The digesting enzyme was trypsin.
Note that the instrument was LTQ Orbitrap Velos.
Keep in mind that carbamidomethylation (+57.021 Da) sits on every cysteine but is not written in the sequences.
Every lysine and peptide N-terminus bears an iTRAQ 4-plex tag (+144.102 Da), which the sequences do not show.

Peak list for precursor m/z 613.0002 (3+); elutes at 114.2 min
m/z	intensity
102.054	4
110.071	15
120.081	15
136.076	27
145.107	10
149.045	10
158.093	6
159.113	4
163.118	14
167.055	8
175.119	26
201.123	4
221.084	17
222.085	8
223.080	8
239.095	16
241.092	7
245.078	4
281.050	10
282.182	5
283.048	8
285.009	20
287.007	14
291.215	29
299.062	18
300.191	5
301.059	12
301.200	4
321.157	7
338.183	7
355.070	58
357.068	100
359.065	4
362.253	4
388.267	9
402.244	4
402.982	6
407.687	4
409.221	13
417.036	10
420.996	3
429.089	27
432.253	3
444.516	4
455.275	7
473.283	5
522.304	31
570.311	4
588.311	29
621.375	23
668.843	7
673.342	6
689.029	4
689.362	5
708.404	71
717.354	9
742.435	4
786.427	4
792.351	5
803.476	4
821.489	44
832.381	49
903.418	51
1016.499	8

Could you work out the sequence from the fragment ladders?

Charge 3+ and m/z 613.0002 put the neutral mass of the precursor at 1835.979 Da.

y series, C-terminal end first, starting from the mass of water plus a proton (19.018):
y1 175.119: +156.101 = R
y2 338.183: +163.064 = Y
y3 409.221: +71.038 = A
y4 522.304: +113.083 = L/I
y5 621.375: +99.071 = V
y6 708.404: +87.029 = S
y7 821.489: +113.085 = L/I
From the final y ion to the whole peptide (MH+): 1015.50 = unidentified residues

b series, read from the N-terminus, beginning at a proton (1.007):
b(n) 473.283: +472.276 = unidentified residues
b(n) 588.311: +115.028 = D
b(n) 717.354: +129.043 = E
b(n) 832.381: +115.027 = D
b(n) 903.418: +71.037 = A
b(n) 1016.499: +113.081 = L/I

Together the steps give [472.276]DEDALLSVLAYR, with each open stretch written as its mass. I and L are not distinguished.

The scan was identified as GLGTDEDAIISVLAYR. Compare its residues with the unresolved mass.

Gap 472.276 -> (+144.10)-GLGT (472.277)
Whole peptide: calculated 1835.975 Da, measured 1835.979.

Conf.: very strong, 99%
Explained peaks: 102.054 = imm E | 136.076 = imm Y | 158.093 = y1-NH3 | 175.119 = y1 | 201.123 = int. IS | 245.078 = int. DE | 282.182 = int. ISV-H2O | 300.191 = int. ISV | 321.157 = y2-NH3 | 338.183 = y2 | 402.244 = y7-H2O++ | 409.221 = y3 | 455.275 = b4-H2O | 473.283 = b4 | 522.304 = y4 | 588.311 = b5 | 621.375 = y5 | 689.362 = a6 | 708.404 = y6 | 717.354 = b6 | 803.476 = y7-H2O | 821.489 = y7 | 832.381 = b7 | 903.418 = b8 | 1016.499 = b9